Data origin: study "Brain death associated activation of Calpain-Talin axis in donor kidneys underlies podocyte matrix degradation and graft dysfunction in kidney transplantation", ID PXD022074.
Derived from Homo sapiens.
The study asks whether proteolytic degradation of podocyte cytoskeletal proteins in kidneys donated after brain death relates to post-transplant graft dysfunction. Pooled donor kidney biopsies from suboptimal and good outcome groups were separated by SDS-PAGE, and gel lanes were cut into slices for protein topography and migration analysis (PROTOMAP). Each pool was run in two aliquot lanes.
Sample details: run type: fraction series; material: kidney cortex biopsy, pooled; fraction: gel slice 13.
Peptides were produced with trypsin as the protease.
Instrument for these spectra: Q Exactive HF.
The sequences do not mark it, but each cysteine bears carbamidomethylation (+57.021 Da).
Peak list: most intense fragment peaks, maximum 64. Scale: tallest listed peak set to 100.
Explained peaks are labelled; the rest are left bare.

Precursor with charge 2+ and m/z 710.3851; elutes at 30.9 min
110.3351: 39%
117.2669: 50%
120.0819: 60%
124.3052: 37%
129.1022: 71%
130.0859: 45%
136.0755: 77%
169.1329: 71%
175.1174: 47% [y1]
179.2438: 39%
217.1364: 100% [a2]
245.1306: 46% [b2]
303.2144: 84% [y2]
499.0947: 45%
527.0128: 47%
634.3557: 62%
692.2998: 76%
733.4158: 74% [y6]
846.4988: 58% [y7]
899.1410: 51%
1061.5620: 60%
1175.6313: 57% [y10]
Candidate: LMNSQLVTTEKR (confidence 99%)
Modifications: none; Theoretical neutral mass: 1418.7551 Da; Matched intensity: 36%; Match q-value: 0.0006; Protein match: Beta-galactoside alpha-2,6-sialyltransferase 1 (ST6GAL1, P15907); Protein positions: 231-242